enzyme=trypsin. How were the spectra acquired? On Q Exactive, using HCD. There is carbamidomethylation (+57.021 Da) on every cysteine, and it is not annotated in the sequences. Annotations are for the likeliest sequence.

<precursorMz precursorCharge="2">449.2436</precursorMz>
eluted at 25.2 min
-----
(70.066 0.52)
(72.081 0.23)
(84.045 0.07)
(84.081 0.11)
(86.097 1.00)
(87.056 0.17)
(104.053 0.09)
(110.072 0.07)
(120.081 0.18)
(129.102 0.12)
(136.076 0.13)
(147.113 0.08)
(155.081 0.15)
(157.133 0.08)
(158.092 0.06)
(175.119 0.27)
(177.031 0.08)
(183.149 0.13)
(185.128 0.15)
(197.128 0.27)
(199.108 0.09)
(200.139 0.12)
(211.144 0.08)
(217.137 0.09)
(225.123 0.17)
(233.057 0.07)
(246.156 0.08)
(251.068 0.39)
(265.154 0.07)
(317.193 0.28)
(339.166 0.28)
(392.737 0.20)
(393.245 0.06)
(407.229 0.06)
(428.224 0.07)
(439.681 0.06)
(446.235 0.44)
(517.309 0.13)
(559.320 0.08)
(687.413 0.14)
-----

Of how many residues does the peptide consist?
Its length is 8 residues.

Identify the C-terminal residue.
Arginine, R.

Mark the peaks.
{"175.12": "y1", "246.16": "y2", "317.19": "y3", "446.24": "y4", "559.32": "y5", "225.12": "b2", "339.17": "b3", "158.09": "y1-17", "428.22": "y4-18", "84.05": "a1", "197.13": "a2", "86.10": "Imm-L/I", "87.06": "Imm-N"}

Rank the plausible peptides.
[Gln->pyro-Glu]-QLNIEAAR - confident

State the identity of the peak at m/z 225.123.
What appears at m/z 225.123 is b2, namely the first 2 residues (QL), charge 1+.

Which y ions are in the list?
y1, y2, y3, y4 and y5.